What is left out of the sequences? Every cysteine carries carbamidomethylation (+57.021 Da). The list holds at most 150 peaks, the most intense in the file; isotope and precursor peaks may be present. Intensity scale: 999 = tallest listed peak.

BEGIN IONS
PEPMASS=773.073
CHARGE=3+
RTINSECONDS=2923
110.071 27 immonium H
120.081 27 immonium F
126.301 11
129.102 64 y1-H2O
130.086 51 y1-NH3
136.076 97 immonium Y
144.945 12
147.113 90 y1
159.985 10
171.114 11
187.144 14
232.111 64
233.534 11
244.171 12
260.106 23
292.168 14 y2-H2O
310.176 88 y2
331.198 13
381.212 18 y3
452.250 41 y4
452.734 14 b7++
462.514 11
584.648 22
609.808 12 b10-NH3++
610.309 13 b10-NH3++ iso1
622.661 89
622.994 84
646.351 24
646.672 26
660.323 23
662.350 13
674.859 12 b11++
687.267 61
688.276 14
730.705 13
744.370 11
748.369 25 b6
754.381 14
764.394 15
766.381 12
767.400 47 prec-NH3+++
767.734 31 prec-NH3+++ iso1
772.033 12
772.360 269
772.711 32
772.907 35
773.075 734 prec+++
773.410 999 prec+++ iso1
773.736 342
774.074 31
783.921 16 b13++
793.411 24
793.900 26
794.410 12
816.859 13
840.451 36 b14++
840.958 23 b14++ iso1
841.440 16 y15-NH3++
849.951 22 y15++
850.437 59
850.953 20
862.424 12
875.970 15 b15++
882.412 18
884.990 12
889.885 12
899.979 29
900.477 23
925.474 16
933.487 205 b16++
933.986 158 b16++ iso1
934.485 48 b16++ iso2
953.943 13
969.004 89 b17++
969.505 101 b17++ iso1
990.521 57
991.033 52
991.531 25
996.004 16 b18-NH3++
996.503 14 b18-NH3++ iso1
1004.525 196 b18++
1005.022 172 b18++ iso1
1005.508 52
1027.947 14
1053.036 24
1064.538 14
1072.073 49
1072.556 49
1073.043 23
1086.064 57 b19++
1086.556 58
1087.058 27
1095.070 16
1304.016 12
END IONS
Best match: GRELYERPPHLFAIADAAYK
Estimated probability: 0.99
PTMs: none
Elemental formula: C107H161N29O29
Monoisotopic mass: 2316.2015 Da
Matched intensity: 63%
Bonds covered: 11 of 19
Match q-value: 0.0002

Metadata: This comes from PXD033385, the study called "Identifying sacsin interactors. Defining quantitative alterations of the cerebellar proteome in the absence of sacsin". The study's record names Homo sapiens and Mus musculus. The sample: strain: C57BL/6; material: cerebellum; genotype: Sacs knockout; extract: whole tissue lysate (8 M urea); method: Orbitrap Exploris 480. Enzyme: trypsin. The experiment used HCD for fragmentation.